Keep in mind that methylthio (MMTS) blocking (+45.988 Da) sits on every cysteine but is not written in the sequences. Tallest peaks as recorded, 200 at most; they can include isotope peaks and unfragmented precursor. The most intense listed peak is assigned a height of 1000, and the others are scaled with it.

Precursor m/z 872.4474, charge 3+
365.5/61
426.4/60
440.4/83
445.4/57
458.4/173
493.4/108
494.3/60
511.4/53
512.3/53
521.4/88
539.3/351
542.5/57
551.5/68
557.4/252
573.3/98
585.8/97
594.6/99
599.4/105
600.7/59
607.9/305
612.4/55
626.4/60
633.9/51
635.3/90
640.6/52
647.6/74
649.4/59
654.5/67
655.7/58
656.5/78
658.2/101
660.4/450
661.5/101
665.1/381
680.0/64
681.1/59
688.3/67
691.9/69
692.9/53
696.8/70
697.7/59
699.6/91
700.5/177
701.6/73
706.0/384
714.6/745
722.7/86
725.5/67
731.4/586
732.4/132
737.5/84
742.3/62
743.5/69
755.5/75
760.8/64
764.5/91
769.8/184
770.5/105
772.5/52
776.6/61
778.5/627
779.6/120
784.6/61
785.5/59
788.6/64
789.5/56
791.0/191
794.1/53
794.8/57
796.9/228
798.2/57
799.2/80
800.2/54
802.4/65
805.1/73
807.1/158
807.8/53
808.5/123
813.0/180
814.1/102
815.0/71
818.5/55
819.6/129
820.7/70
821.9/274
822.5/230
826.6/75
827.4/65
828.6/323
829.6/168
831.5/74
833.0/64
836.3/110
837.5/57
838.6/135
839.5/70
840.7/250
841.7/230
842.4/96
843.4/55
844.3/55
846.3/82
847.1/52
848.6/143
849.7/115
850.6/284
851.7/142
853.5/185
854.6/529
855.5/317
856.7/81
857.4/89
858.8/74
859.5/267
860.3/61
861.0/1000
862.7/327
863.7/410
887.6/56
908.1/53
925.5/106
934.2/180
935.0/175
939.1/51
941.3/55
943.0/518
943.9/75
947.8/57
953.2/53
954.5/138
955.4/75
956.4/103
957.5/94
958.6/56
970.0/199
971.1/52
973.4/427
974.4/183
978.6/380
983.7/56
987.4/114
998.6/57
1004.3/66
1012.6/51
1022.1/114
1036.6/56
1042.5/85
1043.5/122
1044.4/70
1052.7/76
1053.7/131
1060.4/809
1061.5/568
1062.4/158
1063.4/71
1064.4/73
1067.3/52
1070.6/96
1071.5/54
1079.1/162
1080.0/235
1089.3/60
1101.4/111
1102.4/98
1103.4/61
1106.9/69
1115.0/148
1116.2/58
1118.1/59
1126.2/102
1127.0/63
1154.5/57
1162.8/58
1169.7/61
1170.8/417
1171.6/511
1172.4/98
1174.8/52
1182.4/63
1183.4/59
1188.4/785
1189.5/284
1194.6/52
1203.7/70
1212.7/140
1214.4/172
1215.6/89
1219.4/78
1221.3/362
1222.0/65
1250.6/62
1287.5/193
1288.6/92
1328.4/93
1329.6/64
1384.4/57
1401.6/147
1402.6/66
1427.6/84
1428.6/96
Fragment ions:
- 458.4: y(4)
- 573.3: y(5) +D
- 660.4: y(6) +S
- 731.4: y(7) +A
- 859.5: y(8) +Q
- 973.4: y(9) +N
- 1060.4: y(10) +S
- 1188.4: y(11) +Q
- 1287.5: y(12) +V
- 1401.6: y(13) +N
- 1126.2: y(20)^2
- 493.4: b(4)
- 987.4: b(8)
- 1101.4: b(9) +N
- 1214.4: b(10) +I
- 607.9: b(10)^2
- 665.1: b(11)^2 +N
- 1427.6: b(12) +V
- 714.6: b(12)^2
- 778.5: b(13)^2 +Q
- 821.9: b(14)^2 +S
- 943.0: b(16)^2 +NQ
- 978.6: b(17)^2 +A
- 1022.1: b(18)^2 +S
- 1115.0: b(20)^2 +DA
- 1171.6: b(21)^2 +I
- 1221.3: b(22)^2 +V
- 842.4: y(8)-NH3
- 956.4: y(9)-NH3
- 1042.5: y(10)-H2O
- 661.5: y(6) M+1
- 732.4: y(7) M+1
- 843.4: y(8)-NH3 M+1
- 974.4: y(9) M+1
- 1061.5: y(10) M+1
- 1102.4: b(9) M+1
- 1189.5: y(11) M+1
- 1215.6: b(10) M+1
- 1288.6: y(12) M+1
- 1402.6: y(13) M+1
Sequence: LNHKPFSYNINVQSNQASDAIVR (almost certain)
Calculated mass: 2614.3252 Da
Precursor mass error: -1.8 ppm
Explained intensity: 38%
Bond coverage: 17 of 22
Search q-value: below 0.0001
Order not fixed by the main ion series: L1-H3, P5-Y8

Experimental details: The sample was taken from Bemisia tabaci. Experimental condition: material: whole adult insects; medium: cotton seedlings. Protein digestion was performed with trypsin. Analysis was carried out on LTQ Orbitrap Velos. The fragment scans are low resolution (about ±0.5 m/z).